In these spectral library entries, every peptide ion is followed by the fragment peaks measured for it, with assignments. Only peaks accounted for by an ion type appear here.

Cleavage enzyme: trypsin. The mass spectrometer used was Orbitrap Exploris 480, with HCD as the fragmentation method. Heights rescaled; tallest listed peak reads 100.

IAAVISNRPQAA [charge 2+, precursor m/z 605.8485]
143.12 [26] = int(AV-CO)
157.13 [41] = a2
171.11 [14] = int(AV)
173.13 [7] = int(IS-CO)
185.13 [86] = b2
201.12 [11] = int(IS)
226.12 [13] = int(PQ)
242.15 [17] = int(AAV)
256.17 [79] = b3
327.24 [23] = a4
355.23 [16] = b4
386.20 [6] = y4
656.35 [16] = y6
743.38 [76] = y7
839.43 [6] = y8-NH3
856.46 [100] = y8
955.53 [29] = y9
1026.57 [45] = y10
1097.61 [15] = y11
Estimated confidence: 99%